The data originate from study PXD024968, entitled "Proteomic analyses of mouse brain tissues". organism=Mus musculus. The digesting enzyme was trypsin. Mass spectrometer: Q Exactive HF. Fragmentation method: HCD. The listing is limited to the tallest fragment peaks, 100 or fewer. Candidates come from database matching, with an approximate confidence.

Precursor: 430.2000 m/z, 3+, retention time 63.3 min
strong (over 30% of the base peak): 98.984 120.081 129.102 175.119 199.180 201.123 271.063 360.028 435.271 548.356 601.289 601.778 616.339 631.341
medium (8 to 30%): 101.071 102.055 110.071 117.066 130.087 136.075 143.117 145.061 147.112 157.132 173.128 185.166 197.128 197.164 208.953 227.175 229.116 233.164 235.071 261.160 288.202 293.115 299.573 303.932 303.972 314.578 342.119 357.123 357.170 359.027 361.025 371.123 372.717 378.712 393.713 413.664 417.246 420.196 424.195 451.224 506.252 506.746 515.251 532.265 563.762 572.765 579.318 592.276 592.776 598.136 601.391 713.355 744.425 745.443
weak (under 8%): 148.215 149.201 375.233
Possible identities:
#1 SGDQDSILFIR plus a calcium ion in place of two protons (+37.947 Da), site not determined (90%)
Protein match: Myosin-binding protein H (Mybph, P70402) | Location: 230-240 | Protein's organism: Mus musculus | Neutral mass: 1287.578 Da
Peak identities:
435.271 → y3
175.119 → y1
120.081 → immonium F
548.356 → y4
288.202 → y2
506.746 → y8-NH3^2
424.195 → precursor-H2O^3
145.061 → b2
515.251 → y8^2
592.776 → y10-H2O^2 iso1
101.071 → immonium Q
506.252 → y8-H2O^2
592.276 → y10-H2O^2
563.762 → y9-H2O^2
572.765 → y9^2
117.066 → a2
371.123 → b4-NH3
451.224 → y7^2